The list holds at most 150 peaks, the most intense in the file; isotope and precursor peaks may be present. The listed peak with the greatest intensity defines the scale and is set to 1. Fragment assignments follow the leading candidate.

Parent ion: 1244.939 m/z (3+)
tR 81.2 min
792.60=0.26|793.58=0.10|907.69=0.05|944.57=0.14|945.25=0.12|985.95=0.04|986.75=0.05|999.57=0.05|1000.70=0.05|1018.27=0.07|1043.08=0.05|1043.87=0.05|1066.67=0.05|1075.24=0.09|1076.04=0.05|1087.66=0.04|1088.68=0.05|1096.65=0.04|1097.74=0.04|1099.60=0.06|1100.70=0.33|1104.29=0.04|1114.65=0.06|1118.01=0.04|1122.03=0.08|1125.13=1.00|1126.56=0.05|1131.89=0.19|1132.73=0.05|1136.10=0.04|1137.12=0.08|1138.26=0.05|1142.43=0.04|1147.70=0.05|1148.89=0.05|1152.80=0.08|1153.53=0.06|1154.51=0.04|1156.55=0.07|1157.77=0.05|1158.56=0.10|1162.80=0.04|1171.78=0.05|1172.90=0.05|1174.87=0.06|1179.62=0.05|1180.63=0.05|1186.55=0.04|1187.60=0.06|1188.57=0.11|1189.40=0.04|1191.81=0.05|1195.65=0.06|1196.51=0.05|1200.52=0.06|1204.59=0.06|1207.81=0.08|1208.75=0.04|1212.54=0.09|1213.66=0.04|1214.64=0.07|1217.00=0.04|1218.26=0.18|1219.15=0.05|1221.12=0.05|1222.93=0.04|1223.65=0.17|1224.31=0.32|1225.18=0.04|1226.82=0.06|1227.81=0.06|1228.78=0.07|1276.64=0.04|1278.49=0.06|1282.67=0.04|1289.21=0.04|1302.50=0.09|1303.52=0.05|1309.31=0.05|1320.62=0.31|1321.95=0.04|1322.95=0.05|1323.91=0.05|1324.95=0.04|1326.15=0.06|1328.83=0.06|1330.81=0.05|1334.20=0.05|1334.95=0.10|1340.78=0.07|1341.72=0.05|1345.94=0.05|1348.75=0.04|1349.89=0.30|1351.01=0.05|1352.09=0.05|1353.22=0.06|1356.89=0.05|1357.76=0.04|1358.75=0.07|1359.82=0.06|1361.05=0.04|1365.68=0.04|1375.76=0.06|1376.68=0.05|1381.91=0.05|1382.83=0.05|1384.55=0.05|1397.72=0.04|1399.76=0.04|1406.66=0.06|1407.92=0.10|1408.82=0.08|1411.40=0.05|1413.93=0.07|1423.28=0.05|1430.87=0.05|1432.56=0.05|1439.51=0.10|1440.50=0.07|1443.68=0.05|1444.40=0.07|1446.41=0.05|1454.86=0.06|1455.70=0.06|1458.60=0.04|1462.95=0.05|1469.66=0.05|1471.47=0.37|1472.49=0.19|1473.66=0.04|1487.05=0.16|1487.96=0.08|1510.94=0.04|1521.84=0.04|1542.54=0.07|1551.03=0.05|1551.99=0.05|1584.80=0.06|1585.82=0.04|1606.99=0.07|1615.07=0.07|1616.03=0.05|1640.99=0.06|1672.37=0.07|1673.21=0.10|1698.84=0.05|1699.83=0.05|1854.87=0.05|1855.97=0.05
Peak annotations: y11 (1320.62); y16++ (944.57); y18++ +NM(+15.99) (1075.24); y19++ +L (1131.89); y20++ +I (1188.57); y23++ +FYE (1407.92); y25++ +SA (1487.05); b13 (1584.80); b14 +N (1698.84); y11-H2O (1302.50); b10-NH3 (1212.54); y7 or y20+++ (792.60); b24++ or b12 (1471.47); b10-NH3 isotope (1213.66); y11-H2O isotope (1303.52); b13 isotope (1585.82); b14 isotope (1699.83)
Candidates, best first:
1. FNKDQQSAFYEILNM(+15.99)PNLNEEQRN(+0.98)GFIQSLK - high, 85%
Modifications: oxidation on M15 and deamidation on N24 | Formula: C164H250N44O54S | Matched intensity: 19% | Backbone bonds with an ion: 8 of 30 | Species: Staphylococcus aureus | Observed mass: 3731.795 Da

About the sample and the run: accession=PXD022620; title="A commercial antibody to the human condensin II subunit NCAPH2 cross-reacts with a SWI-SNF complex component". The sample was sourced from Homo sapiens. Proteolysis: trypsin. Which fragmentation method? CID. Fragment tolerance: 0.5 m/z.